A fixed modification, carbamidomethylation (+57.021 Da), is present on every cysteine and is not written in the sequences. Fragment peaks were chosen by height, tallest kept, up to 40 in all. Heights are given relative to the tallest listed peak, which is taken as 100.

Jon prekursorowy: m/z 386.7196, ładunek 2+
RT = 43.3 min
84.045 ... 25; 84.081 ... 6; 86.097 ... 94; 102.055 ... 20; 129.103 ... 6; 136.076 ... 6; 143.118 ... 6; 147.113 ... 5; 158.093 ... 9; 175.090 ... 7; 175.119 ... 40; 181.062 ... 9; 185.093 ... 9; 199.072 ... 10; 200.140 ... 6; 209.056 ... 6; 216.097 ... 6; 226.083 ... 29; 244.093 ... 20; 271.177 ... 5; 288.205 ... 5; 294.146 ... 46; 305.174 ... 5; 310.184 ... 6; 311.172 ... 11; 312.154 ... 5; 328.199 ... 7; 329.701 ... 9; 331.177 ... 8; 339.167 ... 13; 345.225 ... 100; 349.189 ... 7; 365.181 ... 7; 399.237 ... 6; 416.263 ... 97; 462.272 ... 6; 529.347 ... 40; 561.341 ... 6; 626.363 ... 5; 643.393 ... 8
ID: ENLAGLR
Estimated confidence: 0.99
Other contenders: none in contention
PTMs: none | Molecular formula: C32H57N11O11 | Explained intensity: 74% | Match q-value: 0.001 | Protein: Molting fluid carboxypeptidase A (MF-CPA, Q60F93) | Position in protein: 464-470
Peak annotations: 175.119 [y1] | 288.205 [y2] | 345.225 [y3] | 416.263 [y4] | 529.347 [y5] | 643.393 [y6] | 244.093 [b2] | 158.093 [y1-NH3] | 271.177 [y2-NH3] | 328.199 [y3-NH3] | 399.237 [y4-NH3] | 626.363 [y6-NH3] | 226.083 [b2-H2O] | 339.167 [b3-H2O] | 102.055 [a1] | 216.097 [a2] | 84.045 [immonium E-H2O] | 86.097 [immonium L/I]

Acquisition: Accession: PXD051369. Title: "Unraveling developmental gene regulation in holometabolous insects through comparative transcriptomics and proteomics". Taxon: Bombyx mori. The sample: material: whole animal; time: pupa, day 3 post-pupation; stage: pupa. The protein sample was treated with trypsin for digestion. Acquired on Orbitrap Exploris 480 with HCD.